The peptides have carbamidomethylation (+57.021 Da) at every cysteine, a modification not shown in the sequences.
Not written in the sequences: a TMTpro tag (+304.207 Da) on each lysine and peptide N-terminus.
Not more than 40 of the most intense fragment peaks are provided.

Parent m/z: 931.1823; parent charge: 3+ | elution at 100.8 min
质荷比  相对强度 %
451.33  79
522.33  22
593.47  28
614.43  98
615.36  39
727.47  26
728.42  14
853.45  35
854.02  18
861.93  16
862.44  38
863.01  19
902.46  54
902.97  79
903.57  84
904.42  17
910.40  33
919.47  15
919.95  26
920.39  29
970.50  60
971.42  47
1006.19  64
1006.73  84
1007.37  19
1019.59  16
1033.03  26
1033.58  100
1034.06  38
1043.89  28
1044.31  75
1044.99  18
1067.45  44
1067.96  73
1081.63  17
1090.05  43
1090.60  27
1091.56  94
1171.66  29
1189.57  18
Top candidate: TTVLLADINDFNTVNEIYK
Confidence in the match: 0.90
Modified residues: only the fixed ones
Elemental formula: C114[13C]14H205N25[15N]4O39
Theoretical neutral mass: 2790.5301 Da
Share of listed intensity explained: 37%
Precursor neutral mass: 2790.525 Da
Order not fixed by the main ion series: T1-A6, D7-T13, N15-E16
Explained peaks: 451.33 (y1); 614.43 (y2); 727.47 (y3); 970.50 (y5); 903.57 (b6); 862.44 (b13(2+)); 1033.03 (b16(2+)); 1090.05 (b17(2+)); 902.46 (b14-H2O(2+)); 615.36 (y2 iso1); 728.42 (y3 iso1); 904.42 (b6 iso1); 971.42 (y5 iso1)

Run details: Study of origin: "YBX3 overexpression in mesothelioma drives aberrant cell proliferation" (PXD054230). The sample is from Homo sapiens. The study examines changes in RNA-binding proteins in malignant pleural mesothelioma using orthogonal organic phase separation (OOPS). Interfaces (RNA-bound proteins) and inputs (total proteome) of three patient-derived mesothelioma cell lines and healthy primary control cells grown under standard conditions were TMT-multiplexed and analysed, with each deposited result covering all cell lines. Conditions of this sample: material: cultured cells; mixed conditions: mesothelioma patient-derived cell lines 7T, 8T, 13T and healthy primary control cells. Protease for the digest: trypsin. Tandem mass spectra were obtained on Orbitrap Fusion Lumos by means of CID fragmentation. Expect fragment mass errors of up to 0.5 m/z.